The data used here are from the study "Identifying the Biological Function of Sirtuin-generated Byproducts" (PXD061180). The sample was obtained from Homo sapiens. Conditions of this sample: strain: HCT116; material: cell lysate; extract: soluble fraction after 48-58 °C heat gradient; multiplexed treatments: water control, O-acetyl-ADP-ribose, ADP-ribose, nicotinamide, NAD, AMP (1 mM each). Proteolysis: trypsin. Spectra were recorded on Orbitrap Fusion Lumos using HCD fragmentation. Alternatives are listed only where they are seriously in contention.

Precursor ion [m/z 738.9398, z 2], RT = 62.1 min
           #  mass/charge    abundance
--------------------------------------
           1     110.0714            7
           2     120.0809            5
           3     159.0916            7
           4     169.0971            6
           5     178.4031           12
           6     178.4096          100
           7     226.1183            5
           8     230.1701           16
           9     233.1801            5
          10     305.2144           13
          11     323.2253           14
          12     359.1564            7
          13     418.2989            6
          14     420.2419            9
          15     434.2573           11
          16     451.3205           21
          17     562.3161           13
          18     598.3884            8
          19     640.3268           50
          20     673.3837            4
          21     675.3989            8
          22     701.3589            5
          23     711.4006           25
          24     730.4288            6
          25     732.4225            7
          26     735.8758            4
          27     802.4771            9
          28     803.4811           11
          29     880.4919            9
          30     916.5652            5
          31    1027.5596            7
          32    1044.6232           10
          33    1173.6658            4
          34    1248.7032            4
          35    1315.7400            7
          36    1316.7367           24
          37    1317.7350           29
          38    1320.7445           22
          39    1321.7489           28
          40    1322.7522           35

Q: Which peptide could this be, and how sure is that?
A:
#1 (+304.21)-EGALGFFK(+304.21), near certain

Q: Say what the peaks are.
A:
m/z 451.32: y1
m/z 562.32: b3
m/z 305.21: intact tag
m/z 434.26: b1
m/z 802.48: y4
m/z 598.39: y2
m/z 675.40: b4
m/z 732.42: b5
m/z 730.43: precursor-NH3^2+
m/z 120.08: immonium F

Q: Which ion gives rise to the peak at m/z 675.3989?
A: The signal at m/z 675.3989 corresponds to b4, namely the first 4 residues (EGAL), charge 1+.

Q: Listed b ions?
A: b1, b3, b4 and b5.

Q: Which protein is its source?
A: Mitochondrial thiamine pyrophosphate carrier (SLC25A19, Q9HC21), residues 276 to 283.

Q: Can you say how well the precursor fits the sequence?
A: Against the calculated m/z of 738.9389, the error is +1.2 ppm.